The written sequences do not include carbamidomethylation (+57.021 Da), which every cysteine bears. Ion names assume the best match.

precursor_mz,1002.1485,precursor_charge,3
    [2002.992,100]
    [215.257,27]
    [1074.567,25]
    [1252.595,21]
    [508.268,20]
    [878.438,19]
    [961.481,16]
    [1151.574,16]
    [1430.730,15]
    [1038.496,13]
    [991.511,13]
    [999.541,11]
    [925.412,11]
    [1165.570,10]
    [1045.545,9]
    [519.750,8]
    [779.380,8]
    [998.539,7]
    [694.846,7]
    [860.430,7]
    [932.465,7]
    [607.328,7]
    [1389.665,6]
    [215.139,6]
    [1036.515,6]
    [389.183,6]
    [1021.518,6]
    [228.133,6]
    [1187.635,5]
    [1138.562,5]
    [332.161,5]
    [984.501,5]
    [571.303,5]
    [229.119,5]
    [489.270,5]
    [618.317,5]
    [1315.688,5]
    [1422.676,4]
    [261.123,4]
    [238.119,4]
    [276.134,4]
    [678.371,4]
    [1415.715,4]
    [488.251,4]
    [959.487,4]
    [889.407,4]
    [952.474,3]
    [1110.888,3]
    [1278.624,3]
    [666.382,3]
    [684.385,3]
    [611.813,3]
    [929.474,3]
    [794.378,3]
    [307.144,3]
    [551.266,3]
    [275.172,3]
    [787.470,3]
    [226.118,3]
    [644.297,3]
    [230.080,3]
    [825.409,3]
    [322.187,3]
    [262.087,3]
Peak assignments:
1252.595,y10
508.268,y3
1151.574,b10
1038.496,b9
925.412,b8
1165.570,y9
519.750,b9++
607.328,y4
1036.515,y8
1422.676,b13
678.371,y5
611.813,b11++
794.378,b7
322.187,y2
Candidate peptides:
- HPDETTLMLIAAECGLSEEQTAVWFR: secure
Calculated mass: 3003.4106 Da
Share of listed intensity explained: 24%
Backbone bonds with an ion: 13 of 25
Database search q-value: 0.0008
Neutral mass: 3003.424 Da
Stretches of unproven order: H1-L7, A12-E13, C14-L16, E19-T21, F25-R26

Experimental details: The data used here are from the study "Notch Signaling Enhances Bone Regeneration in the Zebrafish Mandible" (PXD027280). The sample analysed here came from Danio rerio. Recorded for this sample: material: regenerating mandible tissue. The digest was prepared with trypsin. Which instrument? Q Exactive HF. Fragment m/z values are singly charged equivalents where a charge could be assigned, and as recorded otherwise.